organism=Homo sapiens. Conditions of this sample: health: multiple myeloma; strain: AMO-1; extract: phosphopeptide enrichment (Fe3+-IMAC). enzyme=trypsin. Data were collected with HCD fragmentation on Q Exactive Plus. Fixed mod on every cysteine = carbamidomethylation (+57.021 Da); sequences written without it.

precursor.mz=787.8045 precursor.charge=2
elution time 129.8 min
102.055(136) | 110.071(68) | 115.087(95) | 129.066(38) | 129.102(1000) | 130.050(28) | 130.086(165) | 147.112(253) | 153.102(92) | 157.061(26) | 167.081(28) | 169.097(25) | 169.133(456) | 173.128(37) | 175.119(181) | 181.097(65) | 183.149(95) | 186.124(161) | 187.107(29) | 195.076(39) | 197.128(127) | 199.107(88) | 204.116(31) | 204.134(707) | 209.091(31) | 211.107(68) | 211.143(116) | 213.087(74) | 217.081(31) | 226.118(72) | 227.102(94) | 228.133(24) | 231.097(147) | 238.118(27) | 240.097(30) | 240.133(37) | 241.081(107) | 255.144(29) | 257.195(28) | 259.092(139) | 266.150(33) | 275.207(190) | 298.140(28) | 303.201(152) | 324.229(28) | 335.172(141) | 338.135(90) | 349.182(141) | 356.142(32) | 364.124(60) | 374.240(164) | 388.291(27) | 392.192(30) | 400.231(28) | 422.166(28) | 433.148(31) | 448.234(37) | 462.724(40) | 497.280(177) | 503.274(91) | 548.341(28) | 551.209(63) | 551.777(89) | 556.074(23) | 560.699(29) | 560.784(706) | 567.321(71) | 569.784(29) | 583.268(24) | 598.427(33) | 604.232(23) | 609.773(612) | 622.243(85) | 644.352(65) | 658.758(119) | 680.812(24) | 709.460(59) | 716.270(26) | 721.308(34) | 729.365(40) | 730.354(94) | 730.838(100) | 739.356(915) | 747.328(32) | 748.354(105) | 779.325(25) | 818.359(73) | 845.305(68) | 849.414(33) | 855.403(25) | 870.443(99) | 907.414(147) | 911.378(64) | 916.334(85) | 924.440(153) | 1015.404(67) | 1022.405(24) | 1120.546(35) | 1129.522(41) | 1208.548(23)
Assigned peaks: 129.102 -> y1-H2O, 204.134 -> y2, 609.773 -> y12-H3PO4++, 147.112 -> y1, 130.086 -> y1-NH3, 374.240 -> y4, 186.124 -> y2-H2O, 303.201 -> y3, 231.097 -> a2, 259.092 -> b2, 102.055 -> a1, 658.758 -> y12++, 241.081 -> b2-H2O, 503.274 -> y5, 338.135 -> b3-H2O, 845.305 -> b8-H3PO4, 364.124 -> internal-PVS(ph), 729.365 -> y7, 356.142 -> b3, 187.107 -> y2-NH3, 560.699 -> y10++, 583.268 -> internal-PEEAVG, 228.133 -> internal-AVG, 1022.405 -> y10-H3PO4
Proposed sequence: EEPVS(ph)S(ph)GPEEAVGK (0.99)
Modifications: phosphorylation on S5 and phosphorylation on S6; Formula: C59H97N15O31P2; Theoretical neutral mass: 1573.5950 Da; Bond coverage: 9 of 13; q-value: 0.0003; Protein: Nucleolar protein 56 (NOP56, O00567); Protein positions: 565-578; Species: Homo sapiens; Residues the ladder does not order: S5-G7, P8-E9